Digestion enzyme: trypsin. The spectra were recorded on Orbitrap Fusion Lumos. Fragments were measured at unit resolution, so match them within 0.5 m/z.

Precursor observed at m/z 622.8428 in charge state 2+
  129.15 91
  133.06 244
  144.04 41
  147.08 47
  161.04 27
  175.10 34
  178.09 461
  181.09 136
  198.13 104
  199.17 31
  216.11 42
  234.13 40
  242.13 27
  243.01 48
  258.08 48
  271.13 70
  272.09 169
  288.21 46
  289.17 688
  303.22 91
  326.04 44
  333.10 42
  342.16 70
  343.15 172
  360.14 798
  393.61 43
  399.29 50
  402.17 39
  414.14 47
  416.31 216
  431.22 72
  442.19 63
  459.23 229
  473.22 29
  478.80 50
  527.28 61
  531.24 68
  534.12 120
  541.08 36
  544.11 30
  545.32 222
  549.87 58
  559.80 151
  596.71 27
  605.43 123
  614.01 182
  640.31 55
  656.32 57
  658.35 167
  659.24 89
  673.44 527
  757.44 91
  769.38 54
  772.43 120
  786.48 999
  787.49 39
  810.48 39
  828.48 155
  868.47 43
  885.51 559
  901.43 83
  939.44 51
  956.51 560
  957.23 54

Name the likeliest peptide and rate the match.
C[Carbamidomethyl]QAVIQELRK - near certain

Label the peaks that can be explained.
129.15 y1-H2O | 133.06 a1 | 147.08 y1 | 271.13 b2-H2O | 272.09 b2-NH3 | 289.17 b2 | 303.22 y2 | 342.16 b3-H2O | 343.15 b3-NH3 | 360.14 b3 | 399.29 y3-NH3 | 416.31 y3 | 431.22 a4 | 442.19 b4-NH3 | 459.23 b4 | 478.80 y8 2+ | 527.28 y4-H2O | 545.32 y4 | 614.01 precursor-H2O 2+ | 656.32 y5-NH3 | 673.44 y5 | 769.38 y6-NH3 | 786.48 y6 | 787.49 y6 M+1 | 868.47 y7-NH3 | 885.51 y7 | 956.51 y8

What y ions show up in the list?
y1, y2, y3, y4, y5, y6, y7 and y8.